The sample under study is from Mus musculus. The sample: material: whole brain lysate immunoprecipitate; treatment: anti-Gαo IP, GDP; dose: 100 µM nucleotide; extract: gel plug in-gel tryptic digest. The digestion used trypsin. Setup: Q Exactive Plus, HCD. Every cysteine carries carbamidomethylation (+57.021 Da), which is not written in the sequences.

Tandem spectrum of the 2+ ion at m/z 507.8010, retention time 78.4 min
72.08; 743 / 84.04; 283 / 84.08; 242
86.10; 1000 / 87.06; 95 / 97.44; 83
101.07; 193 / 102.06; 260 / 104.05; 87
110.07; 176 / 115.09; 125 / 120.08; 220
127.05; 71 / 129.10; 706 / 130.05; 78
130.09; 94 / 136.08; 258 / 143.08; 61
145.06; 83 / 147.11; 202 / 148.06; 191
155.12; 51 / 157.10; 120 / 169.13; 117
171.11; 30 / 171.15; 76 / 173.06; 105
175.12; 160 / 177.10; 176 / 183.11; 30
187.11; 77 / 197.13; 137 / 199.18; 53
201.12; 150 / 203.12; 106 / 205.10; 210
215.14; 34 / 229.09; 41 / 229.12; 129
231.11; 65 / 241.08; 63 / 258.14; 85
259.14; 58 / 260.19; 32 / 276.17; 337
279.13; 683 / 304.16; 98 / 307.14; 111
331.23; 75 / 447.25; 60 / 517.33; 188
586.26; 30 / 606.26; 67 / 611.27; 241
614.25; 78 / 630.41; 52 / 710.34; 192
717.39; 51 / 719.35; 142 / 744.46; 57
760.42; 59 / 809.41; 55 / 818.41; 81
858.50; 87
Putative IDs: {"GVNNISVALK": "very high"}
Error: +0.5 ppm
Intensity explained: 37%
Bonds covered: 7 of 9
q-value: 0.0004
Taxon: Mus musculus
Order not shown by the fragments: G1-V2, S6-V7
Explained peaks: imm(V) at 72.08; imm(K-NH3) at 84.08; imm(L/I) at 86.10; imm(N) at 87.06; a2+ at 129.10; y1-NH3+ at 130.09; y1+ at 147.11; b2+ at 157.10; int. SVA at 258.14; y2+ at 260.19; y3+ at 331.23; y5+ at 517.33; y6+ at 630.41; y7+ at 744.46; y8+ at 858.50